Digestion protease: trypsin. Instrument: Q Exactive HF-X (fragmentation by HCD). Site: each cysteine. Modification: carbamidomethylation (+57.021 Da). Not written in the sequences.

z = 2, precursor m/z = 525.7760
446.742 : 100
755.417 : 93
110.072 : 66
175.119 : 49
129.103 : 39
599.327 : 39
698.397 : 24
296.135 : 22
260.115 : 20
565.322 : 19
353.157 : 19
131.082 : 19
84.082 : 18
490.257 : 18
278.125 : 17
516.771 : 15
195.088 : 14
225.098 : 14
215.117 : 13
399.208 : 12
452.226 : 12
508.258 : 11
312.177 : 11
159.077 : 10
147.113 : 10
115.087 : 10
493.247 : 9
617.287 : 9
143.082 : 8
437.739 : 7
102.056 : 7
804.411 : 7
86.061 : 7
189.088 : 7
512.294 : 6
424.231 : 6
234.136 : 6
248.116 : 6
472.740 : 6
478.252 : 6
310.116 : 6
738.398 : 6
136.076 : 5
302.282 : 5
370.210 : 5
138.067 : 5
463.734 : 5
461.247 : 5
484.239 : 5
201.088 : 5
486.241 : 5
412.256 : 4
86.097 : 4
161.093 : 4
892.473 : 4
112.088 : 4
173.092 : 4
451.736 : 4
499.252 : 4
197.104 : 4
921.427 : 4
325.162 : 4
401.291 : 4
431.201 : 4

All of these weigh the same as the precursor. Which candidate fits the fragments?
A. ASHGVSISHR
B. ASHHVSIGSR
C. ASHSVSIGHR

A.

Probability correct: 99%
Peak labels:
* 86.097 = imm L/I
* 110.072 = imm H
* 112.088 = imm R-NH3
* 131.082 = a2
* 159.077 = b2
* 175.119 = y1
* 195.088 = int. HG
* 197.104 = int. SH-CO
* 225.098 = int. SH
* 278.125 = b3-H2O
* 296.135 = b3
* 312.177 = y2
* 325.162 = a4
* 353.157 = b4
* 399.208 = y3
* 424.231 = a5
* 437.739 = y8-H2O++
* 446.742 = y8++
* 452.226 = b5
* 490.257 = y9++
* 512.294 = y4
* 516.771 = prec-H2O++
* 599.327 = y5
* 698.397 = y6
* 755.417 = y7
* 892.473 = y8